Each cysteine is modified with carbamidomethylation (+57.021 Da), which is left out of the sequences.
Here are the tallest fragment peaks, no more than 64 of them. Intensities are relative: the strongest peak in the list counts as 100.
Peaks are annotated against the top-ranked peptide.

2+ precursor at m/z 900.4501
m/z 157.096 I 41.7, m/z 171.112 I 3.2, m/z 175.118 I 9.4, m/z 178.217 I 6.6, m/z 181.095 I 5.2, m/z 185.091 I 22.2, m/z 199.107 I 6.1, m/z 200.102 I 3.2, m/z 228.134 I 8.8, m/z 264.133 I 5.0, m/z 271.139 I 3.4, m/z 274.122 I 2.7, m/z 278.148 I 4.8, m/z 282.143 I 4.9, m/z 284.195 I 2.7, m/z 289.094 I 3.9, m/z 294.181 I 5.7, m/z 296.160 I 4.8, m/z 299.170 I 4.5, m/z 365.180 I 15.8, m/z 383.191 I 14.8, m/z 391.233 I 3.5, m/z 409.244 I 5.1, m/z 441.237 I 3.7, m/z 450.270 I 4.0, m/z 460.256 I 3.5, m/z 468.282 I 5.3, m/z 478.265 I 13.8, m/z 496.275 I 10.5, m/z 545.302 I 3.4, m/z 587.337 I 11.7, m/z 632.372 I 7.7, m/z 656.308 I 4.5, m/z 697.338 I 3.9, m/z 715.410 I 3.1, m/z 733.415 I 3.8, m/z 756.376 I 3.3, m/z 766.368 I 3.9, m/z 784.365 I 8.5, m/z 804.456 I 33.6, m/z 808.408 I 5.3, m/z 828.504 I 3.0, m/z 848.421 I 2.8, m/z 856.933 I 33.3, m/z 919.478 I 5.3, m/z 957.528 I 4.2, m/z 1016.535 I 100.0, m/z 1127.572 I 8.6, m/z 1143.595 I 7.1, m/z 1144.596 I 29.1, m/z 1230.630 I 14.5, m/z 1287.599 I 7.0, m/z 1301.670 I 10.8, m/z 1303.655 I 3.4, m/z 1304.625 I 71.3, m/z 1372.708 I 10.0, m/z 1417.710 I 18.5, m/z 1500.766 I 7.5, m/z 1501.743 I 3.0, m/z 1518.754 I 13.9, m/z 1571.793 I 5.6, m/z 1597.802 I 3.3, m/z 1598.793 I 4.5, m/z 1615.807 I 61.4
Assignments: 1016.535 is y_10, 1304.625 is y_12, 1615.807 is y_15, 157.096 is a_2, 804.456 is y_8, 856.933 is y_16 2+, 1144.596 is y_11, 185.091 is b_2, 1417.710 is y_13, 365.180 is b_4-H2O, 383.191 is b_4, 1518.754 is y_14, 478.265 is b_5-H2O, 496.275 is b_5, 175.118 is y_1, 1127.572 is y_11-NH3, 784.365 is b_7, 632.372 is y_6, 1287.599 is y_12-NH3, 199.107 is int. PT, 808.408 is y_15 2+, 919.478 is y_9, 468.282 is a_5, 181.095 is int. PT-H2O, 409.244 is int. PPTI, 264.133 is b_3-H2O, 282.143 is b_3, 296.160 is int. PPT, 278.148 is int. PPT-H2O, 656.308 is b_6, 1598.793 is y_15-NH3, 289.094 is int. CQ, 733.415 is y_7, 1597.802 is y_15-H2O, 171.112 is int. PT-CO, 715.410 is y_7-H2O, 848.421 is y_16-NH3 2+, 274.122 is int. IC
Sequence: SPPTICQPDATGSSLLR
Confidence in the match: near certain
Close rivals: n/a
Formula: C75H126N22O27S; Theoretical neutral mass: 1798.8883 Da; Error: -1.5 ppm; Explained intensity: 81%; Bonds covered: 12 of 16; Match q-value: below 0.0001; Protein match: Liprin-beta-2 (PPFIBP2, Q8ND30); Position in protein: 441-457; Organism: Homo sapiens

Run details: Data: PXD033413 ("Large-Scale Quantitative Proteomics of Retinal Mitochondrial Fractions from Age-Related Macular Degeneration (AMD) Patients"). The biological source of the sample is Homo sapiens. Proteolysis was carried out with trypsin. Run on Orbitrap Fusion Lumos.